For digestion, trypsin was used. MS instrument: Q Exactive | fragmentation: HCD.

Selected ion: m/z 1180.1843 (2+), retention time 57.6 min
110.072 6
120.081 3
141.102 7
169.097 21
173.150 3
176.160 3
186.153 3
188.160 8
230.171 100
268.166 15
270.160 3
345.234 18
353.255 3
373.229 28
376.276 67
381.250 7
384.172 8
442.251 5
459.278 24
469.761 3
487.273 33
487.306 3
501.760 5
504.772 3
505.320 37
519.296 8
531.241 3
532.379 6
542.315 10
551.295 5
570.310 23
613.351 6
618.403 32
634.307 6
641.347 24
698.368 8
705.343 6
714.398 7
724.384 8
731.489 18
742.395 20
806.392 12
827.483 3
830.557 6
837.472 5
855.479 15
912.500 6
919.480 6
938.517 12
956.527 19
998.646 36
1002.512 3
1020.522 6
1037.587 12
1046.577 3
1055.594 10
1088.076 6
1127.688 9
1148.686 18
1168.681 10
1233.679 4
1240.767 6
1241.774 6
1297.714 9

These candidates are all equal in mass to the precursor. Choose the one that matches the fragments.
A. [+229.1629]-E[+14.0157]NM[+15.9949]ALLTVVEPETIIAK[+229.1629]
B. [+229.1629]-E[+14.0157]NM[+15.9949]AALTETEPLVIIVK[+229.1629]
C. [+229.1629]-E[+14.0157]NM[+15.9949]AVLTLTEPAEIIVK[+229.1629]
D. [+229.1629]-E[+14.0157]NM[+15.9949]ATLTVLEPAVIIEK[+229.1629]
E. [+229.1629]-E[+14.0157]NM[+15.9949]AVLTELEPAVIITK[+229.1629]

D = [+229.1629]-E[+14.0157]NM[+15.9949]ATLTVLEPAVIIEK[+229.1629].

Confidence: probable
Annotation: 230.171 -> intact tag, 376.276 -> y1, 505.320 -> y2, 998.646 -> y7, 487.273 -> b2, 618.403 -> y3, 373.229 -> b1, 641.347 -> b4-CH4SO, 459.278 -> a2, 570.310 -> b3-CH4SO, 169.097 -> internal PA, 742.395 -> b5-CH4SO, 956.527 -> b7-CH4SO, 731.489 -> y4, 345.234 -> a1, 855.479 -> b6-CH4SO, 268.166 -> internal PAV, 806.392 -> b5, 1055.594 -> b8-CH4SO, 1168.681 -> b9-CH4SO, 1127.688 -> y8, 1297.714 -> b10-CH4SO, 381.250 -> internal PAVI, 141.102 -> internal PA-CO, 1241.774 -> y9 isotope, 830.557 -> y5, 1240.767 -> y9, 634.307 -> b3, 705.343 -> b4, 919.480 -> b6, 1020.522 -> b7, 487.306 -> y2-H2O, 1002.512 -> b7-H2O